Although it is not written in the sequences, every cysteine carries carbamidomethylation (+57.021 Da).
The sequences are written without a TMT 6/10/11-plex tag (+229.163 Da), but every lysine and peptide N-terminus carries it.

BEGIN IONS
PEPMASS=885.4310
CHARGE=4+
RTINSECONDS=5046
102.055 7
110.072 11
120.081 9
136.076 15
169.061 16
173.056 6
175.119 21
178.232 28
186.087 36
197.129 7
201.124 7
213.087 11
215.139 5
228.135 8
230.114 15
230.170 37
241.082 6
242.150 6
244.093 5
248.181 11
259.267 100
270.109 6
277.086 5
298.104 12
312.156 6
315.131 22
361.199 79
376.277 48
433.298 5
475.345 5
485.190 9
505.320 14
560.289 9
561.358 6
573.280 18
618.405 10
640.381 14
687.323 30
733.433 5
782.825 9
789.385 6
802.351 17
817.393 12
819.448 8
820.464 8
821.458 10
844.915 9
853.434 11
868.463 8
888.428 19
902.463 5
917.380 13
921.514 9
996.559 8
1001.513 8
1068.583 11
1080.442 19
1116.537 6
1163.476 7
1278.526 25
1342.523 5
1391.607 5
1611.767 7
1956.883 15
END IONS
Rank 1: AGSDQEAIDM[+15.9949]ANDTEYGLSSAVFTSDLEK
ID confidence: highly likely, 90%
PTMs: oxidation on M10 | Mass error: +6.7 ppm | Explained intensity: 24% | Source protein: Putative aldehyde dehydrogenase AldY (aldY, P94358) | Order not shown by the fragments: A1-D4, Q5-E6, M10-V22
Ions assigned: 102.06 E immonium; 120.08 F immonium; 136.08 Y immonium; 230.17 whole tag; 376.28 y1; 505.32 y2; 560.29 b4; 618.41 y3; 733.43 y4; 817.39 b6; 820.46 y5; 888.43 b7; 921.51 y6; 1001.51 b8; 1068.58 y7; 1116.54 b9

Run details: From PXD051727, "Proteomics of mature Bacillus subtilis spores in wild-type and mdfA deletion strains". This one is from Bacillus subtilis PY79. The sample: strain: PY79; material: mature spores; extract: high pH reversed-phase peptide fraction; fraction: 1. The digest was prepared with trypsin. Instrument = Orbitrap Fusion.